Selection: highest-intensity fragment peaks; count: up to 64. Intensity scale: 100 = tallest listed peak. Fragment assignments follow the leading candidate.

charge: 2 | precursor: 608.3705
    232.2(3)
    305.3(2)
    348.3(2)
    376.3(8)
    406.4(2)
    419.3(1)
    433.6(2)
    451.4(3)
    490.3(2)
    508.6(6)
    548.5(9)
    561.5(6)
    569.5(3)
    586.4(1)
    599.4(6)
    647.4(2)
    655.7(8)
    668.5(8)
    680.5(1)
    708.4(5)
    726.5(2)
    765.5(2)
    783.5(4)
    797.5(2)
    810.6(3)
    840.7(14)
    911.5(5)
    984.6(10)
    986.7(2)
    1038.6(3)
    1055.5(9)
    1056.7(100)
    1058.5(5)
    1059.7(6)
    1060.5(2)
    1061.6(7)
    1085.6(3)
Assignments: [(376.3, "b(1)"), (451.4, "y(1)"), (490.3, "b(3)"), (508.6, "y(2)"), (561.5, "b(4)"), (599.4, "p-H2O^2+"), (655.7, "y(3)"), (708.4, "b(5)"), (765.5, "b(6)"), (783.5, "y(5)"), (840.7, "y(6)")]
Top candidate: [+304.2071]-AGGAFGK[+304.2071]
Assignment confidence: firm
Mods: a TMTpro tag on the N-terminus and a TMTpro tag on K7
Calculated mass: 1214.7269 Da
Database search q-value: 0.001
Species: Mus musculus
Specificity: one end was not made by the enzyme
Residues whose order the peaks leave open: none

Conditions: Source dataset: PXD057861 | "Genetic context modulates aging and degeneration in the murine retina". Taxonomy: Mus musculus. The digestion used trypsin. Spectra from Orbitrap Eclipse, fragmentation method CID. MS2 resolution: low (0.5 m/z tolerance).